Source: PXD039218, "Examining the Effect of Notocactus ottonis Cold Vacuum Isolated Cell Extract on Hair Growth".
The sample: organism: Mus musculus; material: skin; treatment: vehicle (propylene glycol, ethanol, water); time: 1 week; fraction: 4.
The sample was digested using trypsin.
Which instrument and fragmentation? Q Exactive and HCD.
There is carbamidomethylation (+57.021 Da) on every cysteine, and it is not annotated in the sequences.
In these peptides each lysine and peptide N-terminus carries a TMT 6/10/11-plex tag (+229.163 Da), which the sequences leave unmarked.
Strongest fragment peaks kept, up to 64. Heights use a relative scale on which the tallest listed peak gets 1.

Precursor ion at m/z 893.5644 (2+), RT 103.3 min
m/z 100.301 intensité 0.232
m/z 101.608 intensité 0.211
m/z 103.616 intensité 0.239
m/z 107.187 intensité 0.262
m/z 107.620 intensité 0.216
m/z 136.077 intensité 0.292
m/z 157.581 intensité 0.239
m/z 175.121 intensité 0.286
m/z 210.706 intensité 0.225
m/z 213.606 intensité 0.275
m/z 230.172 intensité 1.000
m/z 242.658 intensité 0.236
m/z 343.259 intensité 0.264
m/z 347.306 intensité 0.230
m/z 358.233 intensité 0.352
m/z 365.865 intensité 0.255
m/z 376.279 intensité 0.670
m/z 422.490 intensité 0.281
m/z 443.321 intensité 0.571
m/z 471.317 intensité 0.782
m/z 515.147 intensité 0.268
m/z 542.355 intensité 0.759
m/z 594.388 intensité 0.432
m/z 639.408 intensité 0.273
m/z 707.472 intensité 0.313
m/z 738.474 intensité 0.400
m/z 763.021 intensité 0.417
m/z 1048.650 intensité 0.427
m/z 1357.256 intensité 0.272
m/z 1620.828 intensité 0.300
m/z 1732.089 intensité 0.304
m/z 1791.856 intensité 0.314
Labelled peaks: intact tag 230.172 | b3 471.317 | b4 542.355 | y1 376.279 | a3 443.321 | y3 594.388 | y7 1048.650 | b6 738.474 | b2 358.233 | y4 707.472 | b5 639.408
Leading candidate: AGLAPVPMIIFAK (99%)
PTMs: only the fixed ones; Molecular formula: C80[13C]8H146N16[15N]2O18S; Monoisotopic mass: 1785.0992 Da; Backbone bonds with an ion: 8 of 12; Protein: Uroporphyrinogen decarboxylase (Urod, P70697); Order not fixed by the main ion series: A1-G2, P7-I9, F11-A12